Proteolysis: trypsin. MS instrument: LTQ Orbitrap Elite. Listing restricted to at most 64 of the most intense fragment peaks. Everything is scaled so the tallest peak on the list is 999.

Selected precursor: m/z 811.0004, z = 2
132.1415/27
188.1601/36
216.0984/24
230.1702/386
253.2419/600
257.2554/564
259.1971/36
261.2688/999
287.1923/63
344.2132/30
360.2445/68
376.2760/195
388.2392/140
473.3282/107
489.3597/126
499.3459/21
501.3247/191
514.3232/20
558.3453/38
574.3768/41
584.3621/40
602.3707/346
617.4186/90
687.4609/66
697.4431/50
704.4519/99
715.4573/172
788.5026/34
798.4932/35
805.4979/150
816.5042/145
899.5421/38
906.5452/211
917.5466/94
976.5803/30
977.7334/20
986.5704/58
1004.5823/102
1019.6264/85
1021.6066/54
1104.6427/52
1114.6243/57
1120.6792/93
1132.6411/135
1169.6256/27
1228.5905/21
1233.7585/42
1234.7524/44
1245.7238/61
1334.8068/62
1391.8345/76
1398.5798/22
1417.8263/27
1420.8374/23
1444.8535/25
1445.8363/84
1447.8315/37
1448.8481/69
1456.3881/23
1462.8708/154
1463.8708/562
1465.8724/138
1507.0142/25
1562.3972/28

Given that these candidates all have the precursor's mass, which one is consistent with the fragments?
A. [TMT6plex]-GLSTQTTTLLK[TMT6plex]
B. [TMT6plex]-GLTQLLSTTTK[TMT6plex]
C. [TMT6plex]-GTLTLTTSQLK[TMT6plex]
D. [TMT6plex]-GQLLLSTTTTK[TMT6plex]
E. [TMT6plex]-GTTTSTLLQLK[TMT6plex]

C. Ion matches (b and y): 6 for A, 6 for B, 20 for C, 4 for D and 10 for E.

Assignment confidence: very high, 99%
Fragment annotation: internal SQ 216.0984 | cleaved tag 230.1702 | a1 259.1971 | b1 287.1923 | a2 360.2445 | y1 376.2760 | b2 388.2392 | a3 473.3282 | y2 489.3597 | b3 501.3247 | a4 574.3768 | b4-H2O 584.3621 | b4 602.3707 | y3 617.4186 | a5 687.4609 | b5-H2O 697.4431 | y4 704.4519 | b5 715.4573 | a6 788.5026 | b6-H2O 798.4932 | y5 805.4979 | b6 816.5042 | b7-H2O 899.5421 | y6 906.5452 | b7 917.5466 | b8-H2O 986.5704 | b8 1004.5823 | y7 1019.6264 | a9 1104.6427 | b9-H2O 1114.6243 | y8 1120.6792 | b9 1132.6411 | y9 1233.7585 | y9 isotope 1234.7524 | b10 1245.7238 | y10 1334.8068